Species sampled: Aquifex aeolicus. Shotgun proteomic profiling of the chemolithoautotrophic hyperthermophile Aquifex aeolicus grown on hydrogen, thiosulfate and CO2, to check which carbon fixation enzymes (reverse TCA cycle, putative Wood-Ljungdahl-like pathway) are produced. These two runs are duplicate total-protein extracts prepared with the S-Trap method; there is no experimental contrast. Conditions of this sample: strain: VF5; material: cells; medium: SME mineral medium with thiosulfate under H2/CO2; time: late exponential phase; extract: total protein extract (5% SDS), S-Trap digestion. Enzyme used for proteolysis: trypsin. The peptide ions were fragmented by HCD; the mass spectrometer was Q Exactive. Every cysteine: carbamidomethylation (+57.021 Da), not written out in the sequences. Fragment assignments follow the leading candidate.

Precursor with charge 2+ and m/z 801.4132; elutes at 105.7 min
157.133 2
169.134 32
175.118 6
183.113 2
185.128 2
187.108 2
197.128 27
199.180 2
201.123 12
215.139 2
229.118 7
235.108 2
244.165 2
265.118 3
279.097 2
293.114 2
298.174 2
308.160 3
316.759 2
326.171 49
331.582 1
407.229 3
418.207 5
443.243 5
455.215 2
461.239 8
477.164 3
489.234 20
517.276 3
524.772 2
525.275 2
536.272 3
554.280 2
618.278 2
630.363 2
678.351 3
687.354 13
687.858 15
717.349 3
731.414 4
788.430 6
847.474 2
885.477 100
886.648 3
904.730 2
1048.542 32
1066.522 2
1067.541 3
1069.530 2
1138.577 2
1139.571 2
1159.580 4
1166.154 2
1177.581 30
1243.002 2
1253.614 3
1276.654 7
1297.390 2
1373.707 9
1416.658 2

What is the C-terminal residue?
Arginine, i.e. R.

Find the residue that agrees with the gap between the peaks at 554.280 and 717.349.
Gap: 163.069 | Match: tyrosine (Y) | Residue mass: 163.063

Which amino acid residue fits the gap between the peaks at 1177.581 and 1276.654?
The peaks are 99.073 apart, matching valine (V) with residue mass 99.068.

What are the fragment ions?
175.12 [y1 +R]; 418.21 [y4 +AGD]; 517.28 [y5 +V]; 630.36 [y6 +I]; 731.41 [y7 +T]; 788.43 [y8 +G]; 885.48 [y9 +P]; 443.24 [y9²⁺]; 1048.54 [y10 +Y]; 524.77 [y10²⁺]; 1177.58 [y11 +E]; 1276.65 [y12 +V]; 1373.71 [y13 +P]; 687.35 [y13²⁺]; 229.12 [b2 +EV]; 326.17 [b3 +P]; 554.28 [b5 +VE]; 717.35 [b6 +Y]; 1159.58 [y11-H2O]; 678.35 [y13-H2O²⁺]; 308.16 [b3-H2O]; 407.23 [b4-H2O]; 536.27 [b5-H2O]; 1067.54 [b10-H2O]; 201.12 [a2]; 298.17 [a3]; 169.13 [int VP-CO]; 197.13 [int VP]; 215.14 [int TI]; 265.12 [int EY-CO]; 293.11 [int EY]; 489.23 [int PVEY]; 525.28 [y10²⁺ isotope]; 687.86 [y13²⁺ isotope]

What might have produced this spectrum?
EVPVEYPGTIVAGDR [99%]

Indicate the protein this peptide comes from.
Acriflavin resistance protein AcrE (acrE, O66917), residues 55 to 69.

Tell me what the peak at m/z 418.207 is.
The ion observed at m/z 418.207 is y4. It represents the last 4 residues (AGDR), charge 1+.

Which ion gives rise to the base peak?
m/z 885.477 is due to y9, that is, the last 9 residues (PGTIVAGDR), charge 1+.

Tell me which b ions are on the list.
b2, b3, b5 and b6.